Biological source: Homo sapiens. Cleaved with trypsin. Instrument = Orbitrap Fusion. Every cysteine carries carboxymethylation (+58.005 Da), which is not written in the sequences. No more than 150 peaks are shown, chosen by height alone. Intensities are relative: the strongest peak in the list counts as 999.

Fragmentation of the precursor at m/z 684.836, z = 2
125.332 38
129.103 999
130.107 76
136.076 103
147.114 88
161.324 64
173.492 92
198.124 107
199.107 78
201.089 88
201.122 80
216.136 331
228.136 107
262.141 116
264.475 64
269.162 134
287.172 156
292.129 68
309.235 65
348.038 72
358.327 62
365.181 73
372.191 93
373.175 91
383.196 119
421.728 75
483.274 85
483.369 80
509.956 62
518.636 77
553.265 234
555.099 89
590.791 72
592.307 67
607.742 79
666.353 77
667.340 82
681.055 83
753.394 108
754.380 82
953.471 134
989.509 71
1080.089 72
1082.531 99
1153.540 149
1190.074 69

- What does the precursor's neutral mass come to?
  1367.657 Da [(m/z − 1.00728) × 2].

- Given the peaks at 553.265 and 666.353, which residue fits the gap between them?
  A gap of 113.088 fits leucine or isoleucine (L/I), residue mass 113.084.

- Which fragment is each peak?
  147.114: y1
262.141: y2
553.265: y4
666.353: y5
753.394: y6
953.471: y8
1153.540: y10
216.136: b2
287.172: b3
129.103: y1-H2O
372.191: y3-H2O
373.175: y3-NH3
198.124: b2-H2O
199.107: b2-NH3
269.162: b3-H2O
136.076: immonium Y
130.107: y1-H2O isotope

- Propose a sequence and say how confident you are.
  * SKAEAESLYQS[Formyl]K [fairly confident, 90%]